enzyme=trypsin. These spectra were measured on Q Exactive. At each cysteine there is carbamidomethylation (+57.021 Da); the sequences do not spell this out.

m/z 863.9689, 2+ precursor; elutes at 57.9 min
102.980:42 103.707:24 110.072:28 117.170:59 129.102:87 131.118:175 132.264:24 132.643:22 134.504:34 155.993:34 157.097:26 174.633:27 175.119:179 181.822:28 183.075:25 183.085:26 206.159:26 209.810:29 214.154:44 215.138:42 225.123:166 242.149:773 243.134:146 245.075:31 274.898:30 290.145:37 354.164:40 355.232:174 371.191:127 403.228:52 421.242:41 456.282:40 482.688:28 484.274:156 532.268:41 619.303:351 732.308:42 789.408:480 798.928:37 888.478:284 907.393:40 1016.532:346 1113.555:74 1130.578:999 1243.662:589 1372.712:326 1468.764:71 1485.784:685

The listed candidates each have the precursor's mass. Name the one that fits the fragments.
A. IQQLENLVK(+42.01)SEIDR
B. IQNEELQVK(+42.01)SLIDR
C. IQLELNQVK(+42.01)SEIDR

C, which is IQLELNQVK(+42.01)SEIDR. Matching the b and y ions to the spectrum gives 9 for A, 5 for B and 15 for C.

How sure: 99%
Peak annotations: {"175.119": "y1", "214.154": "a2", "215.138": "internal-LE-CO", "225.123": "b2-NH3", "242.149": "b2", "243.134": "internal-LE", "290.145": "y2", "355.232": "b3", "371.191": "internal-QLE", "403.228": "y3", "456.282": "a4", "484.274": "b4", "532.268": "y4", "619.303": "y5", "789.408": "y6", "888.478": "y7", "1016.532": "y8", "1113.555": "y9-NH3", "1130.578": "y9", "1243.662": "y10", "1372.712": "y11", "1468.764": "y12-NH3", "1485.784": "y12"}